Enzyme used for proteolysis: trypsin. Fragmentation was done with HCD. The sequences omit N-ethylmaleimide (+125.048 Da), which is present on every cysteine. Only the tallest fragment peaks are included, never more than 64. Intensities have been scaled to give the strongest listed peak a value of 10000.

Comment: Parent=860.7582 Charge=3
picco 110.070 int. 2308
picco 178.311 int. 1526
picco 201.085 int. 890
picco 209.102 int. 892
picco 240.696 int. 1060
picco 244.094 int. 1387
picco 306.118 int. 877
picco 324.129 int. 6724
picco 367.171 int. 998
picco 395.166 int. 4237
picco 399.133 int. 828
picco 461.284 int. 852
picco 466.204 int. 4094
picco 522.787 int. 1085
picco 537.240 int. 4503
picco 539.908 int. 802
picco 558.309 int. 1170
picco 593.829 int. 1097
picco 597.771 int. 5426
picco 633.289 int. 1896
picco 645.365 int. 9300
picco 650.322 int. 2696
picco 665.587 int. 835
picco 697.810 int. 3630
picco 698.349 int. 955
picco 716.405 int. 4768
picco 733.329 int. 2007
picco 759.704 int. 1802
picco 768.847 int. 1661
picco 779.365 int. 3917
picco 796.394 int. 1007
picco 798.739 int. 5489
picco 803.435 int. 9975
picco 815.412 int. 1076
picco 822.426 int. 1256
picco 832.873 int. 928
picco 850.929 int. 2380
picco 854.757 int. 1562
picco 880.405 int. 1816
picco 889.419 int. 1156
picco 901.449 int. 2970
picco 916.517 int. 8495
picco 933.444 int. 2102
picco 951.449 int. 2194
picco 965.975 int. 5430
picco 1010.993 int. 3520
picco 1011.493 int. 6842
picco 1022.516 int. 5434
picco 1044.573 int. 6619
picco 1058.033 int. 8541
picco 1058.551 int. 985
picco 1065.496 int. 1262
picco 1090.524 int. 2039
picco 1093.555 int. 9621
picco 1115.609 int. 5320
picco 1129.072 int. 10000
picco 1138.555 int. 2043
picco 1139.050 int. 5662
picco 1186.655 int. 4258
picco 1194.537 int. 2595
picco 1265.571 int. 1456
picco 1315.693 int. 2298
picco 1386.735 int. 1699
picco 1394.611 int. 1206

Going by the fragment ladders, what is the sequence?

The precursor m/z of 860.7582 at charge 3+ translates to a neutral mass of 2579.253 Da.

y series, C-terminal end first, starting from the mass of water plus a proton (19.018):
y ion 461.284: +442.266 = residues not identified by this step
y ion 645.365: +184.081 = maybe P + S; order not shown
y ion 716.405: +71.040 = A
y ion 803.435: +87.030 = S
y ion 916.517: +113.082 = L/I
y ion 1044.573: +128.056 = Q
y ion 1115.609: +71.036 = A
y ion 1186.655: +71.046 = A
y ion 1315.693: +129.038 = E
y ion 1386.735: +71.042 = A
From the last y ion to the intact peptide (MH+): 1193.53 = residues not identified by this step

b series, read from the N-terminus, beginning at a proton (1.007):
b ion 324.129: +323.122 = maybe H + W; order not shown
b ion 395.166: +71.037 = A
b ion 466.204: +71.038 = A
b ion 537.240: +71.036 = A
b ion 650.322: +113.082 = L/I
b ion 779.365: +129.043 = E
b ion 880.405: +101.040 = T
b ion 951.449: +71.044 = A
b ion 1065.496: +114.047 = N
b ion 1194.537: +129.041 = E
b ion 1265.571: +71.034 = A
b ion 1394.611: +129.040 = E

Sequence with mass gaps: [323.122]AAALETANEAEAAQLSA[184.081][442.266]. Any L could be I.

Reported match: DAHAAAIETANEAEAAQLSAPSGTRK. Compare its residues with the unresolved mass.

323.122 = DAH (calculated 323.123)
184.081 = PS (calculated 184.085)
442.266 = GTRK (calculated 442.265)
Peptide mass: 2579.258 Da (calculated).

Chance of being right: 0.99
Peak annotations: y4 = 461.284 | y6 = 645.365 | y7 = 716.405 | y8 = 803.435 | y9 = 916.517 | y10 = 1044.573 | y10++ = 522.787 | y11 = 1115.609 | y11++ = 558.309 | y12 = 1186.655 | y12++ = 593.829 | y13 = 1315.693 | y14 = 1386.735 | y16++ = 815.412 | y17++ = 850.929 | y18++ = 901.449 | y19++ = 965.975 | y20++ = 1022.516 | y21++ = 1058.033 | y22++ = 1093.555 | y23++ = 1129.072 | y24+++ = 798.739 | b3 = 324.129 | b4 = 395.166 | b5 = 466.204 | b6 = 537.240 | b7 = 650.322 | b8 = 779.365 | b9 = 880.405 | b10 = 951.449 | b11 = 1065.496 | b12 = 1194.537 | b12++ = 597.771 | b13 = 1265.571 | b13++ = 633.289 | b14 = 1394.611 | b14++ = 697.810 | b15++ = 733.329 | b16++ = 768.847 | b17++ = 832.873 | b18++ = 889.419 | b3-H2O = 306.118 | b10-H2O = 933.444 | a4 = 367.171 | precursor-H2O+++ = 854.757 | EA internal = 201.085 | AH internal = 209.102 | NE internal = 244.094 | Imm-H = 110.070